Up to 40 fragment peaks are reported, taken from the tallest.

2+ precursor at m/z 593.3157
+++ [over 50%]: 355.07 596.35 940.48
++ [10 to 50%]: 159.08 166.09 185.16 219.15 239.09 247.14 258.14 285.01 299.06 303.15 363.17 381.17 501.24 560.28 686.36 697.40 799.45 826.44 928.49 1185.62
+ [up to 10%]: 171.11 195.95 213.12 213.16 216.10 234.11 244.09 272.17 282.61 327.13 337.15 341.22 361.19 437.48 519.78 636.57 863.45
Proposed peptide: TGVELGKPTHF
Confidence: very strong, 99%
PTMs: none | Elemental formula: C54H84N14O16 | Precursor mass error: -1.8 ppm | Intensity explained: 23% | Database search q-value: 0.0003 | Protein: Filamin-A (FLNA, P21333) | Residues: 885-895 | Specificity: one end was not made by the enzyme | Order not shown by the fragments: T1-G2, G6-K7, P8-T9
Labelled peaks: y1 166.09 | y2 303.15 | y4 501.24 | y6 686.36 | y7 799.45 | y8 928.49 | b2 159.08 | b3 258.14 | p 1185.62

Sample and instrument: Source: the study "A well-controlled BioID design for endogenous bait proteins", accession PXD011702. Organism(s): Homo sapiens. Sample conditions: strain: HCT116; material: cells; treatment: doxorubicin and biotin; dose: doxorubicin 1 µM; biotin 50 µM; time: 24 h; medium: McCoy's 5A with dialyzed FBS; extract: streptavidin enrichment of biotinylated proteins. Peptides were generated by digestion with trypsin. Instrument | Q Exactive. Where isotope peaks gave a fragment's charge, it was converted to its singly charged m/z.